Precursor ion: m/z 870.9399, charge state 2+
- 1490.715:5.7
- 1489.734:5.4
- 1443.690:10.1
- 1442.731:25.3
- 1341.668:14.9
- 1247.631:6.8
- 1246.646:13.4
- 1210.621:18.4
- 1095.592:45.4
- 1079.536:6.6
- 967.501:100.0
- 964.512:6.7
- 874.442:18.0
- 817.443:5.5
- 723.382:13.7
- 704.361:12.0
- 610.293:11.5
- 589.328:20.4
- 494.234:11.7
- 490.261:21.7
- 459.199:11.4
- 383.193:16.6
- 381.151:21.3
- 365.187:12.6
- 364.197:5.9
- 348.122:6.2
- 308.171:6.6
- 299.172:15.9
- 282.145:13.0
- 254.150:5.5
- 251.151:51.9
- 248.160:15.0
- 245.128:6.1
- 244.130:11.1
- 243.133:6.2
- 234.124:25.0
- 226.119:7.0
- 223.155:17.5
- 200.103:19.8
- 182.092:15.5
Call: QAVTMDKPFLNAYSR - almost certain
PTMs: none
Calculated mass: 1739.8665 Da
Error: -0.7 ppm
Explained intensity: 50%
Explained peaks: 182.092 b_2-H2O, 200.103 b_2, 244.130 int(DK), 245.128 y_2-NH3, 282.145 b_3-NH3, 299.172 b_3, 348.122 int(TMD), 383.193 b_4-NH3, 610.293 y_5, 723.382 y_6, 967.501 y_8, 1095.592 y_9, 1210.621 y_10, 1341.668 y_11, 1442.731 y_12

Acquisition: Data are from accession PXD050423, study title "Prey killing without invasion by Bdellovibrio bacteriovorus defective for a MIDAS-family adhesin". Peptides were produced with trypsin as the protease. MS/MS on Q Exactive, fragmentation by HCD.